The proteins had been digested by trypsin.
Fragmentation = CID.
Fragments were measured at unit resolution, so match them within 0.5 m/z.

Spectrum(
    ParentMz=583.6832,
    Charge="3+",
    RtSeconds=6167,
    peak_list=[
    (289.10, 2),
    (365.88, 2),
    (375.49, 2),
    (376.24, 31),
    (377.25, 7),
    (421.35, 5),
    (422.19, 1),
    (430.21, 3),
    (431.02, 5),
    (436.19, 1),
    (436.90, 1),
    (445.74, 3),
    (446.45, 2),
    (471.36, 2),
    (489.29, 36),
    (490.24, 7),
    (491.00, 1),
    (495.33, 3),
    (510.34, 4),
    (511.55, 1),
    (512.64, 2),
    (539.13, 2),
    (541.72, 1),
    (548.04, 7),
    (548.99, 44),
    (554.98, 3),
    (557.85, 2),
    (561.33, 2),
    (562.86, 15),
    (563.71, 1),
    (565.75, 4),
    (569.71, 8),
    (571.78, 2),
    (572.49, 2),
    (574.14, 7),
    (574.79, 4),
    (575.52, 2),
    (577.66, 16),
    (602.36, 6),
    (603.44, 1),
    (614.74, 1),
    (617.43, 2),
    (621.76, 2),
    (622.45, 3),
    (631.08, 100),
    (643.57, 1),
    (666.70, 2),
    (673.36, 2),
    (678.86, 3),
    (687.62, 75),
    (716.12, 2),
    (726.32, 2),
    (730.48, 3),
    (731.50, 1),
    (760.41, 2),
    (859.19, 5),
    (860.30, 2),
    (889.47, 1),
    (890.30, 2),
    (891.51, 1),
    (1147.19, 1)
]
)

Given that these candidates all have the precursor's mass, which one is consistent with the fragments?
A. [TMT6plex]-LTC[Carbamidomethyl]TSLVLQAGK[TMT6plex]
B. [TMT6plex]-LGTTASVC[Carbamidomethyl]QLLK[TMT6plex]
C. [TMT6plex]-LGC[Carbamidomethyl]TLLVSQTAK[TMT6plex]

Answer: B, [TMT6plex]-LGTTASVC[Carbamidomethyl]QLLK[TMT6plex]. Matches among the b and y ions: 1 for A, 14 for B and 2 for C.

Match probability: 99%
Interpreted peaks: 365.88 [y4++], 376.24 [y1+], 377.25 [y1+ M+1], 421.35 [b7-H2O++], 430.21 [b7++], 445.74 [y5++], 471.36 [y2-H2O+], 489.29 [y2+], 490.24 [y2+ M+1], 495.33 [y6++], 510.34 [b8++], 577.66 [parent-H2O+++], 631.08 [b10++], 687.62 [b11++], 730.48 [y4+], 731.50 [y4+ M+1], 760.41 [b6+]